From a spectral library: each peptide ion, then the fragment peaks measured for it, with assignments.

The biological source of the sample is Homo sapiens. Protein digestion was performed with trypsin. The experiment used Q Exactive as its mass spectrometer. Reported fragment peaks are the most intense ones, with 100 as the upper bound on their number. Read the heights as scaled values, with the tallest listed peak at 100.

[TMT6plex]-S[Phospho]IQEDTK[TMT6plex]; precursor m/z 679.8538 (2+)
138.09 3
158.13 2
158.14 4
159.13 3
167.08 2
175.12 3
175.15 2
175.16 21
176.16 47
185.09 2
188.15 2
188.16 22
195.08 2
197.13 2
209.13 7
229.17 2
230.17 100 whole tag
242.15 2
247.20 2
248.18 3
258.11 2
271.20 2
289.21 8
299.19 35
317.20 13
319.20 2
320.19 2
353.18 2
365.18 2
369.17 2 a1
376.28 21 y1
384.28 11
397.17 11 b1
402.29 6
412.28 16 b2-H3PO4
430.26 2
430.29 10
433.30 3
459.31 2 y2-H2O
472.32 2
473.33 6
477.32 60 y2
512.34 3
530.35 3
540.33 6 b3-H3PO4
545.28 3
558.35 8
574.34 4 y3-H2O
575.32 2 y3-NH3
592.35 16 y3
602.30 2
602.34 2
607.86 2
617.85 2
621.86 5
627.33 2
630.86 25 precursor-H3PO4++
638.31 2 b3
639.87 55
641.38 2
645.34 2
646.36 1
659.39 2
669.38 5 b4-H3PO4
670.85 2 precursor-H2O++
673.34 2
675.30 2
687.39 6
703.38 5 y4-H2O
721.39 15 y4
728.38 2
756.37 2
774.38 2
784.40 17 b5-H3PO4
802.41 16
813.43 2
814.42 1
831.44 4 y5-H2O
832.43 7 y5-NH3
849.45 11 y5
859.44 5
882.38 2 b5
885.45 3 b6-H3PO4
902.48 2
903.46 4
920.49 2
921.47 2
927.44 3
962.54 7 y6
1013.55 3
1031.56 9
1049.57 4
1055.56 2
1067.56 3
1073.57 15
1085.57 17
1102.59 14
1103.59 23
1120.61 9
1121.60 17
Conf.: 99%

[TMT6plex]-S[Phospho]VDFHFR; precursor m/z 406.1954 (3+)
110.07 90 immonium H
112.09 5 immonium R-NH3
115.09 3
116.07 3
120.08 93 immonium F
124.07 8
158.09 8 y1-NH3
162.62 3
166.06 5
168.78 3
175.12 29 y1
175.16 15
183.11 5
185.64 10
188.16 8
190.10 7
195.11 5
196.12 6
202.29 3
212.12 5
223.06 5
225.04 5
230.13 31 y3++
230.17 21 whole tag
244.15 5
247.20 5
248.18 12
257.14 14 int. FH-CO
266.96 3
268.11 7
285.13 14 int. FH
289.21 3
289.26 4
299.19 20
301.06 4
305.16 7 y2-NH3
317.20 6
322.19 59 y2
326.13 3
327.62 3
338.13 3
370.26 6
377.31 15
378.31 100
397.17 6 b1
398.26 18 b2-H3PO4
416.27 6
442.22 6 y3-NH3
459.24 31 y3
485.77 3
513.29 31 b3-H3PO4
531.30 21
606.31 7 y4
611.26 8 b3
632.36 3
650.37 4
662.71 3
721.34 7 y5
1157.15 3
1216.32 4
Conf.: 99%

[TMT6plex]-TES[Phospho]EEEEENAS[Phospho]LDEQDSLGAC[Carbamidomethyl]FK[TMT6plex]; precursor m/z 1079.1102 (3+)
110.03 4
110.07 6
110.44 5
132.20 5
136.08 10
155.12 9
159.08 6
166.09 5
169.06 7
176.16 9
182.05 5
183.11 15 int. SL-H2O
188.16 12
199.07 7
201.12 6 int. SL
217.08 9 int. DE-CO
221.42 6
226.08 10 int. EN-H2O
226.15 10
227.07 10 int. DE-H2O
230.17 87 whole tag
231.06 6
238.08 6
241.08 12 int. EE-H2O
244.09 13 int. EN
245.08 15 int. DE
248.18 8
252.13 6
255.11 15
259.09 8 int. EE
280.13 6
284.09 12
298.14 13
301.28 6
313.11 8
314.10 8
323.17 6
331.22 13 b1
332.53 5
355.12 7 int. EEN-H2O
373.14 5 int. EEN
376.28 93 y1
413.13 13
432.27 7 a2
434.20 10
452.22 8
460.26 26 b2
463.31 10
473.33 11
487.31 7
523.34 52 y2
523.37 5
529.28 21 b3-H3PO4
560.17 14
563.25 7
592.37 5
601.39 23
649.98 5
658.32 31 b4-H3PO4
683.37 51 y3
748.84 9
754.41 31 y4
787.37 19 b5-H3PO4
792.45 23
811.43 100 y5
885.34 14 b5
888.42 12
916.41 27 b6-H3PO4
924.52 18 y6
981.62 7
1011.55 15 y7
1014.39 14 b6
1045.45 25 b7-H3PO4
1126.58 12 y8
1174.49 14 b8-H3PO4
1272.49 11
1288.53 11 b9-H3PO4
1324.86 7
1475.83 7
1852.73 7
2195.48 7
2516.12 7
3109.60 8
3163.05 10
Conf.: 90%

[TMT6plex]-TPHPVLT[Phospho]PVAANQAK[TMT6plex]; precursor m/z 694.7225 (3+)
110.07 18 immonium H
112.09 5
115.09 5
153.10 3
155.13 3
169.13 48 int. PV-CO
173.15 10
175.12 9
175.16 5
181.10 10
183.15 4
186.15 6
197.13 22 int. PV
200.64 3
207.12 7 int. PH-CO
209.09 9
212.14 3
229.17 3
230.17 85 whole tag
235.12 11 int. PH
248.18 14
255.14 6
266.19 4
268.16 5 int. PVA
269.17 15
272.17 5
280.16 8
283.17 30 b3++
287.19 6
294.18 6
301.24 4
303.22 7 a1
304.16 3
308.16 3
313.24 3
315.26 7
329.24 4
331.22 36 b1
331.69 9 b4++
339.20 4 int. PVAA
343.25 10
351.20 3
365.25 3
367.23 51
376.28 41 y1
381.23 24 b5++
384.24 9
386.26 3
393.25 14
401.27 3
428.27 3 b2
431.24 3 int. PHPV
437.77 7 b6++
447.31 28 y2
468.29 4
470.77 4
473.33 3
479.29 37 b7-H3PO4++
504.33 3
513.82 6
527.82 8 b8-H3PO4++
537.33 22 a3
547.32 3 b3-H2O
553.39 4
558.34 8 y3-NH3
563.35 7
564.32 4
565.33 100 b3
575.37 10 y3
577.35 5 b9-H3PO4++
584.31 4
612.87 5 b10-H3PO4++
624.40 3
625.40 5
636.40 3
636.89 13
645.40 35
654.41 24
662.00 3
662.38 3 b4
664.41 4
665.41 5
672.39 4 y4-NH3
689.41 20 y4
733.45 13
743.42 4 y5-NH3
760.45 19 y5
814.46 5 y6-NH3
821.37 6
831.49 25 y6
874.53 4 b6
930.56 4 y7
957.57 8 b7-H3PO4
961.56 3
1008.66 3
1027.61 10 y8
1110.64 4 y9-H3PO4
1117.66 3
1134.68 3
1135.67 5
Conf.: 99%